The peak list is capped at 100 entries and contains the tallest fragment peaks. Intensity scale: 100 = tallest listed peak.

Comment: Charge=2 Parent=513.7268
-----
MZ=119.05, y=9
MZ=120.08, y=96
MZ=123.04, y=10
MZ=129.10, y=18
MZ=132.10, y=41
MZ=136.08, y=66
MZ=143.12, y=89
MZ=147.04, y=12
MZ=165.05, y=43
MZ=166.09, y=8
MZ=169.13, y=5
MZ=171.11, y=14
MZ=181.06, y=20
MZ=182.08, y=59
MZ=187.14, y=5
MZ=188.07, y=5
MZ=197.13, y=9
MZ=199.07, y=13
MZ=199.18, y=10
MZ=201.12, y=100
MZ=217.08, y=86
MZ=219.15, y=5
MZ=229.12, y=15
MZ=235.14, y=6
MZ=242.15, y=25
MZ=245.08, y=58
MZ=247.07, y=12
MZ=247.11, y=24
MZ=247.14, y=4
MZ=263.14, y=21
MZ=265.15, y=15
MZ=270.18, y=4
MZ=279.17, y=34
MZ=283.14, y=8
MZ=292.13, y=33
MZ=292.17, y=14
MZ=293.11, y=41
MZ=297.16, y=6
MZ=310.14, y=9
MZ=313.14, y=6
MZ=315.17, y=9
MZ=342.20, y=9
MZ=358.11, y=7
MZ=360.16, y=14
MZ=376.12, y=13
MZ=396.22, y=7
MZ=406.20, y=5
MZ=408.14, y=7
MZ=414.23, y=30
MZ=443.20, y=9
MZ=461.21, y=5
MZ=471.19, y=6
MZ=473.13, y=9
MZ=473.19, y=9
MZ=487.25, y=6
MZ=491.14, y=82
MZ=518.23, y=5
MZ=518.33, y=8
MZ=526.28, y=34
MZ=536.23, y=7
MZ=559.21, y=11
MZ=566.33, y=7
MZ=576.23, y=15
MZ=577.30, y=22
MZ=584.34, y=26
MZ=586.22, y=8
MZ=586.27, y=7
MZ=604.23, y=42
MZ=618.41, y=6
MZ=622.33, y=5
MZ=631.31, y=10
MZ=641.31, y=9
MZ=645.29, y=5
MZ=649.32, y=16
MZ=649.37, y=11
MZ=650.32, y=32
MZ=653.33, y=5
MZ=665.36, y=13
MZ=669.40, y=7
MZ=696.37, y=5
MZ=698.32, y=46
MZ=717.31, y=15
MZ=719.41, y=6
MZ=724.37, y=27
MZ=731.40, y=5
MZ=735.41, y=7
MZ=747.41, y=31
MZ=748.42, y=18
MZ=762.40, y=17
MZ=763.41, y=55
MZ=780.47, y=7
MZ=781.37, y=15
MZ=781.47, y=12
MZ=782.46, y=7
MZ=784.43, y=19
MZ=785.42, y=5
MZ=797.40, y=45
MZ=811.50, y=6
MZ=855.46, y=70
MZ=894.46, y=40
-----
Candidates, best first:
#1 DEMDILQY | near certain, 99%
Chemical formula: C44H67N9O17S | Precursor mass error: +1.4 ppm | Organism: Homo sapiens | Precursor neutral mass: 1025.439 Da
Matched peaks:
136.08	immonium Y
182.08	y1
217.08	a2
245.08	b2
292.13	y2-H2O
293.11	y2-NH3
310.14	y2
342.20	internal DIL
358.11	b3-H2O
360.16	internal MDI
376.12	b3
406.20	y3-NH3
473.13	b4-H2O
491.14	b4
576.23	a5
586.22	b5-H2O
604.23	b5
717.31	b6
Probably co-isolated: GLADKVYFL, 2+, precursor 513.29. Ions: y1 132.10, b2 171.11, b3 242.15, y2 279.17, b6 584.34, y5 669.40, b7 747.41, y6 784.43, y7 855.46

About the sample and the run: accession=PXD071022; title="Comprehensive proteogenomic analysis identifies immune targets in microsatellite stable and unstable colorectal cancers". Sample organism: Homo sapiens. Conditions of this sample: material: primary tumor tissue (large intestine); clinical group: colorectal adenocarcinoma; extract: HLA class I peptides (W6/32 immunoprecipitation). Undigested sample; no protease applied. MS instrument: Orbitrap Ascend.